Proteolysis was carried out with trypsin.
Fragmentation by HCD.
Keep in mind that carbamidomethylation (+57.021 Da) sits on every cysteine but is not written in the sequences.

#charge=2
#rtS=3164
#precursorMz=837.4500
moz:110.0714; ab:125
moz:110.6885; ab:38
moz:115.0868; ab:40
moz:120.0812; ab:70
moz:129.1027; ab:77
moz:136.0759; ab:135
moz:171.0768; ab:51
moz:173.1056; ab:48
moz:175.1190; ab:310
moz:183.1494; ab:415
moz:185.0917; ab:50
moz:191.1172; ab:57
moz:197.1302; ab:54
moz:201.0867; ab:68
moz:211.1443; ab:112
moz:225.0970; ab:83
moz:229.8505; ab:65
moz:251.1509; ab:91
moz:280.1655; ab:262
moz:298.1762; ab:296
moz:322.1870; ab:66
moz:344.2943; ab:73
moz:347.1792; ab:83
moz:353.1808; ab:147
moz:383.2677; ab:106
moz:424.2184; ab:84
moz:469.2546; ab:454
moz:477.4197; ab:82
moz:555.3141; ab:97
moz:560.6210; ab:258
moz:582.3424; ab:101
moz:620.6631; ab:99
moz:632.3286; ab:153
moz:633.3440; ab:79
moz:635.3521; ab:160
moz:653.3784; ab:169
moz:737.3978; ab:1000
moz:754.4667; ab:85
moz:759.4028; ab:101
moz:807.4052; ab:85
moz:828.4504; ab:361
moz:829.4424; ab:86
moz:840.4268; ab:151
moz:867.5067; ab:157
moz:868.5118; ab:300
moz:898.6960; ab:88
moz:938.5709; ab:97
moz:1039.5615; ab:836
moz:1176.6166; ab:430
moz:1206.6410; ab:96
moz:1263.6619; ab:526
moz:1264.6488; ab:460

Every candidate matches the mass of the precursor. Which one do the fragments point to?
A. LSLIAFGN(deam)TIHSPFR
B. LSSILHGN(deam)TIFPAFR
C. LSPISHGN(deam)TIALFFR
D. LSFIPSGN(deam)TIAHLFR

(C)
Compare the matched b and y ions: 3 for A, 3 for B, 14 for C and 3 for D.

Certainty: probable
Annotation:
- immonium H, 110.0714
- immonium F, 120.0812
- y1+, 175.1190
- internal PI-CO, 183.1494
- internal SP, 185.0917
- internal PI, 211.1443
- internal SH, 225.0970
- b3-H2O+, 280.1655
- b3+, 298.1762
- y2+, 322.1870
- y3+, 469.2546
- y4+, 582.3424
- y11++, 632.3286
- b6+, 635.3521
- y5+, 653.3784
- y13++, 737.3978
- b8+, 807.4052
- precursor-H2O++, 828.4504
- y7+, 867.5067
- y9+, 1039.5615
- y10+, 1176.6166
- y11+, 1263.6619